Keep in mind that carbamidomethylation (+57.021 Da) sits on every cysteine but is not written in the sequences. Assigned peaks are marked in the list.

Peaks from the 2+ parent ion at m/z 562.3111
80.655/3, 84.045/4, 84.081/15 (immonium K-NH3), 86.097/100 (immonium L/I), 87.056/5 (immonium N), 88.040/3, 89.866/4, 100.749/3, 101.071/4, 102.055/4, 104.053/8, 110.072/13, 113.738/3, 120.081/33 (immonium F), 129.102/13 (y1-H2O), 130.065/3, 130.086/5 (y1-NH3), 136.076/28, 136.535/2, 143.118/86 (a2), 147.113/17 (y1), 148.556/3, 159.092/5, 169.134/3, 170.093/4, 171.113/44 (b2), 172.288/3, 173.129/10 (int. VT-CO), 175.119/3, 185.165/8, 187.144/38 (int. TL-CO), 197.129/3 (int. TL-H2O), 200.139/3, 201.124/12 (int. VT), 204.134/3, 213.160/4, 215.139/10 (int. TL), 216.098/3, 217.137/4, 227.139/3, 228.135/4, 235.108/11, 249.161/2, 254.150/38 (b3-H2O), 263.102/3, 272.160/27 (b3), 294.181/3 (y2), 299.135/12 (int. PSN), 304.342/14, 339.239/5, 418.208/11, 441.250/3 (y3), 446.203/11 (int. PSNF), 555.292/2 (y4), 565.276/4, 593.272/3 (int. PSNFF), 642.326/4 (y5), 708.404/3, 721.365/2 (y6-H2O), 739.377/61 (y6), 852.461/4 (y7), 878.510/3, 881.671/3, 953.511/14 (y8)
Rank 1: AVTLPSNFFK
Confidence in the match: 0.99
Mods: none
Error: +0.3 ppm
Cleavages seen: 8 of 9
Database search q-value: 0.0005
Neutral mass: 1122.608 Da
Peptide ends: one end was not made by the enzyme

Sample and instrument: The protein sample was treated with trypsin for digestion. The data come from Q Exactive.